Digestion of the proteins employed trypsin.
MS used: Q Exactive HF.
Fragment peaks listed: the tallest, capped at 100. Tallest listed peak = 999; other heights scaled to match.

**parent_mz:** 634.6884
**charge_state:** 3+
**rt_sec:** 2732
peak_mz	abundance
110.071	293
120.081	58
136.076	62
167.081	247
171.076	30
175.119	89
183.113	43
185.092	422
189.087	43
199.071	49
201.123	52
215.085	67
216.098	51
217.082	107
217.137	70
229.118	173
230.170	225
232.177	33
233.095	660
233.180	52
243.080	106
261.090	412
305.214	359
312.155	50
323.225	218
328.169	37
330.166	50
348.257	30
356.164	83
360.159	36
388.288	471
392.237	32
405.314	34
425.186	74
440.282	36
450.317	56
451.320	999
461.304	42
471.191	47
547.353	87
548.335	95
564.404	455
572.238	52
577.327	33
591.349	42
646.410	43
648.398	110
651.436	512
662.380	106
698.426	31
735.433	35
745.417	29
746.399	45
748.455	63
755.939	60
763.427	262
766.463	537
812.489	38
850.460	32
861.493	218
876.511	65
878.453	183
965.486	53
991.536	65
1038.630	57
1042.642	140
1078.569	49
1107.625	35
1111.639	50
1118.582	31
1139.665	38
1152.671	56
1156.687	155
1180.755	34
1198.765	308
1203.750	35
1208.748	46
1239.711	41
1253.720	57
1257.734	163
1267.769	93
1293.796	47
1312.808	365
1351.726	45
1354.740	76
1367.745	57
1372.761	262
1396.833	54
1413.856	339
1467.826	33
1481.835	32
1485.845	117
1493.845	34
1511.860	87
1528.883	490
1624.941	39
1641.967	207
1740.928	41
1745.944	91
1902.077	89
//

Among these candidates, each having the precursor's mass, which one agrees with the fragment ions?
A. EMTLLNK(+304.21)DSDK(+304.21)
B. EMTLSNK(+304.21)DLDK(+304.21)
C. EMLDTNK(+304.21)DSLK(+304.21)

C (EMLDTNK(+304.21)DSLK(+304.21)). b and y ions matched in the spectrum: 3 for A, 3 for B and 10 for C.

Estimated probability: 0.99
Peak labels:
- 183.11: internal-SL-H2O
- 189.09: internal-DT-CO
- 199.07: internal-DT-H2O
- 201.12: internal-SL
- 216.10: internal-TN
- 217.08: internal-DT
- 229.12: internal-LD
- 233.10: a2
- 243.08: b2-H2O
- 261.09: b2
- 305.21: intact tag
- 312.16: internal-LDT-H2O
- 330.17: internal-LDT
- 356.16: b3-H2O
- 360.16: internal-MLD
- 451.32: y1
- 471.19: b4-H2O
- 547.35: internal-NK(+304.21)
- 548.34: internal-K(+304.21)D
- 564.40: y2
- 572.24: b5-H2O
- 648.40: y6-NH3++
- 651.44: y3
- 662.38: internal-NK(+304.21)D
- 698.43: y7-H2O++
- 748.46: y4-H2O
- 755.94: y8-H2O++
- 763.43: internal-DTNK(+304.21)
- 766.46: y4
- 812.49: y9-H2O++
- 1118.58: b7-H2O
- 1180.76: y5-H2O
- 1198.77: y5
- 1312.81: y6
- 1396.83: y7-NH3
- 1413.86: y7
- 1511.86: y8-NH3
- 1528.88: y8
- 1624.94: y9-NH3
- 1641.97: y9